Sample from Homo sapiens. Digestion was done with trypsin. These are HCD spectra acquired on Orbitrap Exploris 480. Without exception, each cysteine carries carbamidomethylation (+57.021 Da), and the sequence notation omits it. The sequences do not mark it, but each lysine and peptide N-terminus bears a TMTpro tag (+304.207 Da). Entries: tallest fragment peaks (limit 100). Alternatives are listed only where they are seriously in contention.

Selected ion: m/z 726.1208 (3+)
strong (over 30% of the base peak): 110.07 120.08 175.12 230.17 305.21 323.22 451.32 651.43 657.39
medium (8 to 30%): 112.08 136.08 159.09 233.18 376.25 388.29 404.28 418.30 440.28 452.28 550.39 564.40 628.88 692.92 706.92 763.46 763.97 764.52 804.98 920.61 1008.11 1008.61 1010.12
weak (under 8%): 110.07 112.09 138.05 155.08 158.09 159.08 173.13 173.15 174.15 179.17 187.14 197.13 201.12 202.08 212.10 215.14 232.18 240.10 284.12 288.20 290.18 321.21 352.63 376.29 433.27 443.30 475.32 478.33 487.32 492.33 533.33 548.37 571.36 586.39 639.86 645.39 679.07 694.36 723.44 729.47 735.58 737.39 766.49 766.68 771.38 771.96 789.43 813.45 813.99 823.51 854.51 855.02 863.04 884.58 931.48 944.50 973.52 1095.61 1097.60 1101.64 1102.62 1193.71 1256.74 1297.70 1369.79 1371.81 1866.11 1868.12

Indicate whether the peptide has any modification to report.
Negative.

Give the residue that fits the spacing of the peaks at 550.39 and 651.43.
The spacing of 101.04 matches threonine (T), whose residue mass is 101.05.

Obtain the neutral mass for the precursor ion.
Multiplying (m/z − 1.00728) by 3 gives a neutral mass of 2175.341 Da.

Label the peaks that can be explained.
451.32,y1
550.39,y2
651.43,y3
764.52,y4
920.61,y6
1193.71,y9
863.04,y11^2
452.28,b1
884.58,b2
492.33,b3^2
571.36,b5^2
1256.74,b6
628.88,b6^2
657.39,b7^2
706.92,b8^2
763.46,b9^2
813.99,b10^2
804.98,b10-H2O^2
854.51,b11-H2O^2
120.08,imm(F)
305.21,intact tag
763.97,b9^2+i
855.02,b11-H2O^2+i

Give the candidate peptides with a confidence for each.
FKVGTDGVITVK [99%]

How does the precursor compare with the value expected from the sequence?
We calculate m/z 726.1222, so the error is -2.0 ppm.

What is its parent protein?
Cadherin-1 (CDH1, P12830), residues 75 to 86.

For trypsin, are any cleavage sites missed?
The count is 1, after K2.